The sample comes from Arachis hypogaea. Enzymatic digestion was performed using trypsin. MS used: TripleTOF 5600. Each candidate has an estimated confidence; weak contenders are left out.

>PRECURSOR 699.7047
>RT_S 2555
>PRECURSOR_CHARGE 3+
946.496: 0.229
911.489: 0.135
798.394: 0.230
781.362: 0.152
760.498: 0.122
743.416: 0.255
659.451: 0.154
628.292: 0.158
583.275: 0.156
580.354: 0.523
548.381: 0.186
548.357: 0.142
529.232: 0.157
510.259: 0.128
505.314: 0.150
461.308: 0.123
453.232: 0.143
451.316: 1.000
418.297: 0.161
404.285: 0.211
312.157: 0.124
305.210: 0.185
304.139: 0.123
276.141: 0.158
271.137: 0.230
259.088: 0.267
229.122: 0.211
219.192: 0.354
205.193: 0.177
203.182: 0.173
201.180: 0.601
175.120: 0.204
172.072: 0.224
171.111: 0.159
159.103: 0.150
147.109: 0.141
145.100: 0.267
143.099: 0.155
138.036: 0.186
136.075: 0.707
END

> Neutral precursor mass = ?
The expression (m/z − 1.00728) × 3 evaluates to 2096.092 Da.

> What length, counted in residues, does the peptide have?
The peptide has 17 residues.

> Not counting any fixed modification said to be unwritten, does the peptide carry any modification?
Yes, it is modified: an iTRAQ 8-plex tag on K17.

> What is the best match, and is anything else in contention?
#1 NGVEEVLGLGALSDYEK[iTRAQ8plex] (confident)

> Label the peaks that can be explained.
136.075 = imm Y, 171.111 = int. LG, 172.072 = b2, 271.137 = b3, 305.210 = tag ion, 451.316 = y1, 529.232 = b5, 580.354 = y2, 628.292 = b6, 743.416 = y3, 781.362 = b8-17, 798.394 = b8, 911.489 = b9